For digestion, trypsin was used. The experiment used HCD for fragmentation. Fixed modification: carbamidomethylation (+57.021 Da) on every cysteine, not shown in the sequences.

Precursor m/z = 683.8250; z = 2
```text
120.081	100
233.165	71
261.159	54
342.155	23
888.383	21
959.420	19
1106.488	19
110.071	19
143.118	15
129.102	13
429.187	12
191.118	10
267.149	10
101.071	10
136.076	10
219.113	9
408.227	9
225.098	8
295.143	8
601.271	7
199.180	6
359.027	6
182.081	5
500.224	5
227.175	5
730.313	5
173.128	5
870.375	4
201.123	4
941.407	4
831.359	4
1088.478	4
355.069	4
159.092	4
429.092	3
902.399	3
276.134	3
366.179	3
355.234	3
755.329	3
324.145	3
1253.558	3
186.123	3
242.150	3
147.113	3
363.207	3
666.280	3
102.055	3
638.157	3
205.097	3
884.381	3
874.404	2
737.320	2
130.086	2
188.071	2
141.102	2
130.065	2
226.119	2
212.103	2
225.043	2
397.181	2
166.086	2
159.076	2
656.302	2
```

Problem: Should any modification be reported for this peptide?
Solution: Nope.

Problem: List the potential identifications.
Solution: IFFAGTETASHW 99%

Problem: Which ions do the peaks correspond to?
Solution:
* 102.055 = imm. E
* 110.071 = imm. H
* 120.081 = imm. F
* 159.076 = internal GT
* 159.092 = imm. W
* 191.118 = internal FA-CO
* 205.097 = y1
* 219.113 = internal FA
* 225.098 = internal SH
* 233.165 = a2
* 261.159 = b2
* 267.149 = internal FF-CO
* 276.134 = internal FAG
* 295.143 = internal FF
* 324.145 = y2-H2O
* 342.155 = y2
* 366.179 = internal FFA
* 397.181 = internal TASH
* 408.227 = b3
* 429.187 = y3
* 500.224 = y4
* 601.271 = y5
* 730.313 = y6
* 831.359 = y7
* 870.375 = y8-H2O
* 888.383 = y8
* 941.407 = y9-H2O
* 959.420 = y9
* 1088.478 = y10-H2O
* 1106.488 = y10
* 1253.558 = y11

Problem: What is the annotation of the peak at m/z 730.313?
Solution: The signal at m/z 730.313 is annotated y6: the last 6 residues (ETASHW), charge 1+.